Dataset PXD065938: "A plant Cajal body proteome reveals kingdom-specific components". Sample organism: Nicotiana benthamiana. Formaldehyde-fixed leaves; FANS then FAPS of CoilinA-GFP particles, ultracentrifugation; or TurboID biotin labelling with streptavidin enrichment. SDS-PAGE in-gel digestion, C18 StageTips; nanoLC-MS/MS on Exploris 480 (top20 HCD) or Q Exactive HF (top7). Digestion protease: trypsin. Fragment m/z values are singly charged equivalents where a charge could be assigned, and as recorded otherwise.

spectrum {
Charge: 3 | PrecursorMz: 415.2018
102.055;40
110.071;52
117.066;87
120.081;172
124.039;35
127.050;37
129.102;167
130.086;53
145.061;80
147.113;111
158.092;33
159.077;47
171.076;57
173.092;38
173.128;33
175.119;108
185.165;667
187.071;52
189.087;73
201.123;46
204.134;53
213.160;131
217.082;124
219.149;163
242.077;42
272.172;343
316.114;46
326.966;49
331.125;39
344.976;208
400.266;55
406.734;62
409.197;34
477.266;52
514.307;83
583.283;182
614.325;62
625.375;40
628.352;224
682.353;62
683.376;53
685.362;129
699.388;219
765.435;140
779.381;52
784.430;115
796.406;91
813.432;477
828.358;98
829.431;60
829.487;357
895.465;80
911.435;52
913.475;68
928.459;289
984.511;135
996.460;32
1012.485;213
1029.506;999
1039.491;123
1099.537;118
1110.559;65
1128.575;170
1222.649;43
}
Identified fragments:
mz,ion
147.113,y1+ +K
204.134,y2+ +G
477.266,y5+ +SSV
614.325,y6+ +H
685.362,y7+ +A
784.430,y8+ +V
913.475,y9+ +E
984.511,y10+ +A
1099.537,y11+ +D
145.061,b2+ +GS
331.125,b4+ +DA
129.102,y1-H2O+
130.086,y1-NH3+
895.465,y9-H2O+
127.050,b2-H2O+
242.077,b3-H2O+
117.066,a2+
409.197,p-H2O+++
102.055,immonium E
110.071,immonium H
Plausible peptides:
1) GSDAEVAHSSVGK: 99%
Modifications: none
Formula: C50H82N16O21
Calculated monoisotopic mass: 1242.5840 Da
Backbone bonds with an ion: 9 of 12
Order not shown by the fragments: G1-S2, S9-V11